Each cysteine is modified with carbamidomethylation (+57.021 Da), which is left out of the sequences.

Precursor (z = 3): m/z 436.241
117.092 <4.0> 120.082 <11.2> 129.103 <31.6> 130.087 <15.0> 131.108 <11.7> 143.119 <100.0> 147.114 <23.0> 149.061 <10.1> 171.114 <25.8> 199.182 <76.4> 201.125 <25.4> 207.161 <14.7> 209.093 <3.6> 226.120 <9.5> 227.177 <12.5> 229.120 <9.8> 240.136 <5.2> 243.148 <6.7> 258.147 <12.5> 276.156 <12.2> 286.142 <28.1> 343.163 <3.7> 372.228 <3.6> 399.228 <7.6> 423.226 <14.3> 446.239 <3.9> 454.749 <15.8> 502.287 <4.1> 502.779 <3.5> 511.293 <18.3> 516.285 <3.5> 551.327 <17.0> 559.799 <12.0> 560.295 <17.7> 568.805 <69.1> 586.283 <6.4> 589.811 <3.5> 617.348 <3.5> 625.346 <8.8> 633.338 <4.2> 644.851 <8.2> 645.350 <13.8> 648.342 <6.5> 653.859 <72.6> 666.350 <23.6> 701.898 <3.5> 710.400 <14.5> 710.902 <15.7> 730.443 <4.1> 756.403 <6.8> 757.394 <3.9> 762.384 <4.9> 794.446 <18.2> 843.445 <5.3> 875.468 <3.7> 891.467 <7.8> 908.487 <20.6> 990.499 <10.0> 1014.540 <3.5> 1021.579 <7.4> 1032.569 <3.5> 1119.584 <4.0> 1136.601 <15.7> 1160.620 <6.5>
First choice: GIDLNKDKFEK
Confidence: confident
Formula: C58H95N15O19
Calculated monoisotopic mass: 1305.6929 Da
Bonds covered: 10 of 10
From protein: All-trans-retinol dehydrogenase [NAD(+)] ADH7 (ADH7, P40394)
Residues: 233-243
Stretches of unproven order: none
Annotated peaks: 143.119 [a2] | 653.859 [precursor²⁺] | 568.805 [y9²⁺] | 129.103 [y1-H2O] | 286.142 [b3] | 171.114 [b2] | 201.125 [int ID-CO] | 666.350 [y5] | 147.114 [y1] | 908.487 [y7] | 511.293 [y8²⁺] | 794.446 [y6] | 560.295 [y9-NH3²⁺] | 551.327 [y4] | 454.749 [y7²⁺] | 1136.601 [y9] | 130.087 [y1-NH3] | 423.226 [y3] | 258.147 [a3] | 276.156 [y2] | 559.799 [y9-H2O²⁺] | 120.082 [imm(F)] | 229.120 [int ID] | 625.346 [y10²⁺] | 891.467 [y7-NH3] | 399.228 [b4] | 1021.579 [y8] | 756.403 [b7] | 243.148 [int NK] | 648.342 [y5-H2O] | 502.287 [y8-H2O²⁺] | 1119.584 [y9-NH3] | 446.239 [y7-NH3²⁺] | 343.163 [int DLN] | 372.228 [int KDK] | 516.285 [b9²⁺] | 502.779 [y8-NH3²⁺] | 1014.540 [b9-NH3]

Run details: Taxon: Homo sapiens. Fragmentation = HCD.